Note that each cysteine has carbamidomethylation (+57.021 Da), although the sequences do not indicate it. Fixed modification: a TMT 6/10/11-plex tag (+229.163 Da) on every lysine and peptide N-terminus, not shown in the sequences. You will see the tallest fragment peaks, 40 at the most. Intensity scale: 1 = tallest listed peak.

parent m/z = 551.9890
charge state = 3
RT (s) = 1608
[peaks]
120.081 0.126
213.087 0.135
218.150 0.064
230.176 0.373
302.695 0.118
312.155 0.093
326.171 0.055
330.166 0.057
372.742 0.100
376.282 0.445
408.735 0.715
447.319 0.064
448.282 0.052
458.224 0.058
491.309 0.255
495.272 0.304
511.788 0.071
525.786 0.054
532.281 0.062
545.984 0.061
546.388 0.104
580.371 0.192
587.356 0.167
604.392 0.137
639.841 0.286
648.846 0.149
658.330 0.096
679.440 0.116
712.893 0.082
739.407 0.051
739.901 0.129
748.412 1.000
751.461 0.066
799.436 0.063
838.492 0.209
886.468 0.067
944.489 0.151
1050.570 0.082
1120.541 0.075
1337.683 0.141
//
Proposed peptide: FARPDSFIDK, probability 99%
Modified residues: only the fixed ones
Chemical formula: C71[13C]8H122N16[15N]2O20
Monoisotopic mass: 1652.9292 Da
Intensity explained: 46%
Backbone bonds with an ion: 7 of 9
Taxon: Escherichia coli
Observed mass: 1652.945 Da
Order taken from the database: F1-A2, P4-D5
Fragment annotation: 120.081 (imm(F)); 213.087 (internal-PD); 302.695 (b3++); 376.282 (y1); 408.735 (b5++); 448.282 (b2); 491.309 (y2); 525.786 (b7++); 545.984 (parent-H2O+++); 587.356 (b3-NH3); 604.392 (y3); 639.841 (b9++); 751.461 (y4); 799.436 (b5-NH3); 838.492 (y5); 886.468 (b6-NH3); 1050.570 (b7)

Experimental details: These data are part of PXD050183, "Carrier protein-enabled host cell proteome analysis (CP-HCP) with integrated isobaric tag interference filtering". Species of origin: Escherichia coli. Experimental condition: strain: DH5-alpha; material: cell lysate digest; medium: LB broth. Protease used: trypsin. Recorded with HCD fragmentation (instrument: Orbitrap Fusion).